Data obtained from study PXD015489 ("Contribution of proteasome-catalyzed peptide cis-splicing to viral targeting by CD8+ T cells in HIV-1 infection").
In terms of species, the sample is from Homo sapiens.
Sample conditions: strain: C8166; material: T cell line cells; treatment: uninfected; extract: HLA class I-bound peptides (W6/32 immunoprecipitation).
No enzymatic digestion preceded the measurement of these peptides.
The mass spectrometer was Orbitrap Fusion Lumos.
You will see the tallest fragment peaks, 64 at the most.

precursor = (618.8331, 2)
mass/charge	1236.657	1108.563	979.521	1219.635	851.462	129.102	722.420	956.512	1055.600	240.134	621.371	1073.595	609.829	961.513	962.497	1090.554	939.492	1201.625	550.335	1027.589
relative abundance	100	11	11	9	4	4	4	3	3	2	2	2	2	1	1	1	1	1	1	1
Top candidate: KEQETALRVY
Confidence in the match: 99%
Monoisotopic mass: 1235.6510 Da | Mass error: +0.5 ppm | Matched intensity: 88% | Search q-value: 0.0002 | Species: Homo sapiens | Observed mass: 1235.652 Da
Explained peaks: 240.134 b2-H2O; 550.335 y4; 609.829 p-H2O++; 621.371 y5; 722.420 y6; 851.462 y7; 939.492 b8-NH3; 956.512 b8; 961.513 y8-H2O; 962.497 y8-NH3; 979.521 y8; 1090.554 y9-H2O; 1108.563 y9; 1236.657 p